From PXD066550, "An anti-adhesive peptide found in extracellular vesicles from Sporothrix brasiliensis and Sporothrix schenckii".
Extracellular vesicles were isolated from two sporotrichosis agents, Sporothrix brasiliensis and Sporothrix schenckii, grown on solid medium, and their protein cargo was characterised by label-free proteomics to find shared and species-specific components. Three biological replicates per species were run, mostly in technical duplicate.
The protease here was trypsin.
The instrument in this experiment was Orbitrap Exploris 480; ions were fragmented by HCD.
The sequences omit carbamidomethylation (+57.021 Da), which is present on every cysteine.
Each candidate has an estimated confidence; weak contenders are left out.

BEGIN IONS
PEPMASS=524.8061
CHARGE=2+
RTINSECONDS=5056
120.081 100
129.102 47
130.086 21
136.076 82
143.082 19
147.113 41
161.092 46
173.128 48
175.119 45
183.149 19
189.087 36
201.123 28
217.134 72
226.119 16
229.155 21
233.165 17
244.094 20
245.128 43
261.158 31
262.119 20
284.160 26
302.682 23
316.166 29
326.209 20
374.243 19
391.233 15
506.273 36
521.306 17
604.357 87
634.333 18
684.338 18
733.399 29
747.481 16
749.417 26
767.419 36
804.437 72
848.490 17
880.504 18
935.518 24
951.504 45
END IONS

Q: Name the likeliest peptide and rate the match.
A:
  LSVNDFLIK [near certain, 99%]

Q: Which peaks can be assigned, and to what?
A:
120.081,imm F
129.102,y_1-H2O
130.086,y_1-NH3
147.113,y_1
173.128,a_2
201.123,b_2
374.243,int FLI
749.417,y_6
848.490,y_7
935.518,y_8

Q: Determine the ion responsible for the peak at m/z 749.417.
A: The identity of the m/z 749.417 peak is y_6: the last 6 residues (NDFLIK), charge 1+.

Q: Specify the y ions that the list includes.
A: y1, y6, y7 and y8.